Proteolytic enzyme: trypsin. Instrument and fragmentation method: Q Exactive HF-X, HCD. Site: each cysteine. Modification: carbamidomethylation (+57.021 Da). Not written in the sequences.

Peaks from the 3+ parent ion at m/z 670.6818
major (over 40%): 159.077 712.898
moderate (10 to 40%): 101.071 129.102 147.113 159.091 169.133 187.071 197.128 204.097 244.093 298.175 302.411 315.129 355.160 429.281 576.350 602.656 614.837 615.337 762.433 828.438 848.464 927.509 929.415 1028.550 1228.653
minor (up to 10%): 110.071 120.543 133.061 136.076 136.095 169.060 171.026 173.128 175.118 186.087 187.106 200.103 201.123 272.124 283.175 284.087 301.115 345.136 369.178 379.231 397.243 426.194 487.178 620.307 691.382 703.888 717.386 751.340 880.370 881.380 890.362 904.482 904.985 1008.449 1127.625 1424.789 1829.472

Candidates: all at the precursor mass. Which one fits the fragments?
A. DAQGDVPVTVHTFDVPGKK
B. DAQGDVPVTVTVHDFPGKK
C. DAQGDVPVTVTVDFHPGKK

Choice B (DAQGDVPVTVTVHDFPGKK). Count of matched b and y ions: 13 for A, 17 for B and 15 for C.

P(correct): 99%
Assigned peaks: 147.113 y1 | 429.281 y4 | 576.350 y5 | 691.382 y6 | 828.438 y7 | 927.509 y8 | 1028.550 y9 | 1127.625 y10 | 1228.653 y11 | 614.837 y11 2+ | 1424.789 y13 | 712.898 y13 2+ | 762.433 y14 2+ | 848.464 y16 2+ | 187.071 b2 | 315.129 b3 | 487.178 b5 | 129.102 y1-H2O | 703.888 y13-H2O 2+ | 169.060 b2-H2O | 159.077 a2 | 169.133 int. VP-CO | 173.128 int. VT-CO | 186.087 int. QG | 197.128 int. VP | 200.103 int. AQ | 201.123 int. VT | 272.124 int. GDV | 283.175 int. PGK | 298.175 int. PVT | 301.115 int. QGD | 369.178 int. GDVP | 397.243 int. VPVT | 101.071 imm. Q | 110.071 imm. H | 615.337 y11 2+ isotope